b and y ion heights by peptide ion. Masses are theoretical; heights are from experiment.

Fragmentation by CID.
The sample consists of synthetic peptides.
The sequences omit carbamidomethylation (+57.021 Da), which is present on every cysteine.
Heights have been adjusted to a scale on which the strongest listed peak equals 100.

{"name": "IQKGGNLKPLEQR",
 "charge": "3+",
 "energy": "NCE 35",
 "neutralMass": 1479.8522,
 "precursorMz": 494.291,
 "ms2": {"152.092": [0.1, "y2^2+"], "175.119": [1.3, "y1"], "214.137": [0.5, "b4^2+"], "242.150": [10.9, "b2"], "273.156": [0.1, "y4^2+"], "303.178": [14.5, "y2"], "321.682": [13.6, "y5^2+"], "356.211": [0.6, "b7^2+"], "370.245": [0.9, "b3"], "385.730": [2.1, "y6^2+"], "427.266": [0.4, "b4"], "432.220": [3.1, "y3"], "442.272": [1.0, "y7^2+"], "484.288": [1.1, "b5"], "499.293": [0.4, "y8^2+"], "527.804": [1.1, "y9^2+"], "545.304": [2.6, "y4"], "556.315": [35.2, "y10^2+"], "589.848": [10.5, "b11^2+"], "598.331": [11.2, "b6"], "620.362": [100.0, "y11^2+"], "642.357": [53.9, "y5"], "684.391": [9.9, "y12^2+"], "711.415": [9.0, "b7"], "770.452": [1.4, "y6"], "839.510": [4.9, "b8"], "883.536": [0.1, "y7"], "997.579": [0.1, "y8"], "1049.647": [0.1, "b10"], "1054.600": [0.1, "y9"], "1111.622": [0.2, "y10"], "1178.689": [0.1, "b11"]}}

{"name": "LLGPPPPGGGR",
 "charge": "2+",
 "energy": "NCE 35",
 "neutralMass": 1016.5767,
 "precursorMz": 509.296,
 "ms2": {"175.119": [0.4, "y1"], "222.122": [0.1, "y5^2+"], "227.175": [7.6, "b2"], "232.140": [0.3, "y2"], "270.648": [2.1, "y6^2+"], "284.197": [2.4, "b3"], "289.162": [0.3, "y3"], "319.174": [13.3, "y7^2+"], "346.183": [0.3, "y4"], "367.701": [63.3, "y8^2+"], "381.250": [2.2, "b4"], "396.212": [100.0, "y9^2+"], "443.236": [1.8, "y5"], "452.754": [5.0, "y10^2+"], "478.302": [1.8, "b5"], "540.289": [8.0, "y6"], "575.355": [1.0, "b6"], "637.342": [27.4, "y7"], "672.408": [0.3, "b7"], "729.429": [0.2, "b8"], "734.394": [5.8, "y8"], "786.451": [0.3, "b9"], "791.416": [35.4, "y9"], "843.472": [0.3, "b10"], "904.500": [0.4, "y10"]}}

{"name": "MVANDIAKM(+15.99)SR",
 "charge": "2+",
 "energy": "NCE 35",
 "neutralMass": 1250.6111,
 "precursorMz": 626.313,
 "ms2": {"175.119": [0.3, "y1"], "231.116": [9.4, "b2"], "262.151": [4.5, "y2"], "302.153": [7.1, "b3"], "304.663": [0.5, "y5^2+"], "361.205": [2.8, "y6^2+"], "409.186": [17.3, "y3"], "416.196": [3.0, "b4"], "418.718": [3.4, "y7^2+"], "422.223": [0.8, "b8^2+"], "475.740": [22.3, "y8^2+"], "495.741": [0.8, "b9^2+"], "511.258": [100.0, "y9^2+"], "531.223": [14.5, "b5"], "537.281": [18.3, "y4"], "539.257": [1.9, "b10^2+"], "560.793": [22.6, "y10^2+"], "608.318": [61.5, "y5"], "644.307": [4.2, "b6"], "715.344": [2.6, "b7"], "721.403": [29.3, "y6"], "836.429": [15.8, "y7"], "843.439": [2.8, "b8"], "950.472": [14.5, "y8"], "990.475": [2.3, "b9"], "1021.510": [32.6, "y9"], "1077.507": [2.5, "b10"], "1120.578": [1.4, "y10"]}}

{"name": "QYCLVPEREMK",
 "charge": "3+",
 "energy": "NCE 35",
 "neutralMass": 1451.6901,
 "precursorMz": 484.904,
 "ms2": {"147.113": [1.1, "y1"], "204.102": [0.2, "y3^2+"], "278.153": [22.3, "y2"], "282.152": [3.1, "y4^2+"], "292.129": [2.5, "b2"], "346.673": [0.8, "y5^2+"], "395.200": [100.0, "y6^2+"], "407.196": [3.8, "y3"], "444.734": [40.1, "y7^2+"], "452.160": [2.9, "b3"], "501.276": [42.0, "y8^2+"], "523.758": [1.5, "b8^2+"], "563.297": [1.5, "y4"], "565.244": [2.3, "b4"], "581.291": [33.4, "y9^2+"], "588.279": [11.7, "b9^2+"], "653.800": [2.4, "b10^2+"], "662.823": [5.0, "y10^2+"], "664.312": [2.0, "b5"], "692.340": [0.9, "y5"], "761.365": [0.1, "b6"], "789.392": [8.3, "y6"], "890.408": [0.1, "b7"], "1046.509": [0.1, "b8"]}}

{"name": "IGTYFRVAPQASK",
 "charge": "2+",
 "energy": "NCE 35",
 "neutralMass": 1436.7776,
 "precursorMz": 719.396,
 "ms2": {"234.145": [7.0, "y2"], "272.160": [1.6, "b3"], "301.169": [0.1, "y6^2+"], "305.182": [8.9, "y3"], "369.700": [0.2, "b6^2+"], "419.235": [0.1, "b7^2+"], "433.241": [1.2, "y4"], "435.224": [0.6, "b4"], "454.753": [1.3, "b8^2+"], "502.288": [1.7, "y9^2+"], "503.279": [2.4, "b9^2+"], "530.293": [51.7, "y5"], "567.309": [4.3, "b10^2+"], "582.292": [0.9, "b5"], "583.819": [7.1, "y10^2+"], "601.330": [8.6, "y6"], "602.827": [6.2, "b11^2+"], "634.343": [16.0, "y11^2+"], "646.343": [4.7, "b12^2+"], "662.854": [21.4, "y12^2+"], "700.399": [6.7, "y7"], "738.393": [9.8, "b6"], "837.462": [10.7, "b7"], "856.500": [5.8, "y8"], "908.499": [100.0, "b8"], "1003.568": [7.8, "y9"], "1005.552": [3.8, "b9"], "1133.610": [21.0, "b10"], "1166.632": [3.5, "y10"], "1204.647": [28.7, "b11"], "1267.679": [1.1, "y11"], "1291.679": [17.9, "b12"], "1324.701": [1.3, "y12"]}}

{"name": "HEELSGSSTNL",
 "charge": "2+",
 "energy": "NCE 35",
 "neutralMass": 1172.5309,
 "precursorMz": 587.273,
 "ms2": {"246.145": [16.6, "y2"], "267.109": [1.1, "b2"], "327.148": [0.8, "b6^2+"], "347.193": [6.2, "y3"], "370.664": [3.0, "b7^2+"], "396.151": [3.7, "b3"], "414.180": [3.4, "b8^2+"], "434.225": [20.8, "y4"], "464.704": [3.1, "b9^2+"], "509.235": [29.0, "b4"], "521.725": [41.2, "b10^2+"], "578.278": [100.0, "y6"], "596.267": [11.1, "b5"], "653.289": [7.5, "b6"], "665.310": [18.5, "y7"], "740.321": [34.3, "b7"], "778.394": [3.1, "y8"], "827.353": [15.8, "b8"], "907.437": [0.4, "y9"], "928.401": [31.7, "b9"], "1036.479": [0.3, "y10"], "1042.444": [9.9, "b10"]}}

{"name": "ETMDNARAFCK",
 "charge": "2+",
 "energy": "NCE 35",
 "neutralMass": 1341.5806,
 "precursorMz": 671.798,
 "ms2": {"231.098": [9.8, "b2"], "307.143": [47.4, "y2"], "341.179": [7.2, "y5^2+"], "362.138": [4.3, "b3"], "433.719": [52.3, "y7^2+"], "445.195": [14.6, "b8^2+"], "454.212": [24.9, "y3"], "477.165": [4.8, "b4"], "491.232": [17.8, "y8^2+"], "518.729": [5.9, "b9^2+"], "525.249": [39.1, "y4"], "556.752": [80.0, "y9^2+"], "591.208": [5.7, "b5"], "607.276": [100.0, "y10^2+"], "681.350": [14.9, "y5"], "752.387": [34.0, "y6"], "818.346": [16.6, "b7"], "866.430": [83.4, "y7"], "889.383": [15.4, "b8"], "981.457": [38.3, "y8"], "1036.452": [62.8, "b9"], "1112.498": [20.8, "y9"], "1196.482": [33.9, "b10"], "1213.545": [7.9, "y10"]}}

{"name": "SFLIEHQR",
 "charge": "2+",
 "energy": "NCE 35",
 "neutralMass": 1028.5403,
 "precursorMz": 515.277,
 "ms2": {"175.119": [3.5, "y1"], "235.108": [45.4, "b2"], "285.143": [2.3, "y4^2+"], "303.178": [30.0, "y2"], "341.685": [20.7, "y5^2+"], "348.192": [49.5, "b3"], "364.192": [0.9, "b6^2+"], "398.227": [83.6, "y6^2+"], "428.222": [0.2, "b7^2+"], "440.236": [45.8, "y3"], "461.276": [9.7, "b4"], "471.761": [13.7, "y7^2+"], "569.279": [100.0, "y4"], "590.318": [4.9, "b5"], "682.363": [88.3, "y5"], "727.377": [13.1, "b6"], "795.447": [44.0, "y6"], "855.436": [5.6, "b7"], "942.516": [0.1, "y7"]}}

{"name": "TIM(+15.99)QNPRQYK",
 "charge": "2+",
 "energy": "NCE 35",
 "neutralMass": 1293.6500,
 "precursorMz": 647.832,
 "ms2": {"215.139": [4.2, "b2"], "310.176": [3.6, "y2"], "346.198": [0.3, "y5^2+"], "362.174": [5.2, "b3"], "403.219": [1.0, "y6^2+"], "429.219": [0.4, "b7^2+"], "438.235": [3.8, "y3"], "467.249": [3.7, "y7^2+"], "490.233": [2.0, "b4"], "493.248": [1.4, "b8^2+"], "540.766": [100.0, "y8^2+"], "574.779": [9.7, "b9^2+"], "594.336": [10.6, "y4"], "597.308": [10.4, "y9^2+"], "604.276": [8.3, "b5"], "691.389": [44.2, "y5"], "805.432": [20.1, "y6"], "857.430": [7.1, "b7"], "933.490": [18.9, "y7"], "985.488": [8.1, "b8"], "1080.526": [17.7, "y8"], "1148.552": [12.8, "b9"], "1193.609": [0.2, "y9"]}}

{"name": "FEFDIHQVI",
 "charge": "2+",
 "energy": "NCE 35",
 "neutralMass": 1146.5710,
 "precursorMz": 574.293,
 "ms2": {"231.170": [5.0, "y2"], "248.648": [0.5, "y4^2+"], "277.118": [47.3, "b2"], "305.190": [0.6, "y5^2+"], "359.229": [3.0, "y3"], "395.182": [1.9, "b6^2+"], "424.187": [5.4, "b3"], "436.237": [6.0, "y7^2+"], "459.211": [23.1, "b7^2+"], "496.288": [39.9, "y4"], "508.745": [100.0, "b8^2+"], "539.214": [11.6, "b4"], "609.372": [10.6, "y5"], "652.298": [8.9, "b5"], "724.399": [17.5, "y6"], "789.357": [3.4, "b6"], "871.467": [80.7, "y7"], "917.415": [8.5, "b7"], "1000.510": [3.7, "y8"], "1016.484": [27.1, "b8"]}}

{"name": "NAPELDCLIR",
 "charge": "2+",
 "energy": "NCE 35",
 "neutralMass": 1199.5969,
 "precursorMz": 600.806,
 "ms2": {"175.119": [0.4, "y1"], "186.087": [1.1, "b2"], "283.140": [0.4, "b3"], "288.203": [0.8, "y2"], "395.218": [0.1, "y6^2+"], "401.287": [0.4, "y3"], "412.183": [0.4, "b4"], "508.266": [100.0, "y8^2+"], "525.267": [1.2, "b5"], "543.784": [2.4, "y9^2+"], "561.318": [1.4, "y4"], "640.294": [0.5, "b6"], "676.345": [2.7, "y5"], "789.429": [1.6, "y6"], "800.324": [0.2, "b7"], "913.408": [0.7, "b8"], "918.471": [0.6, "y7"], "1015.524": [14.3, "y8"], "1026.492": [1.4, "b9"], "1086.561": [0.1, "y9"]}}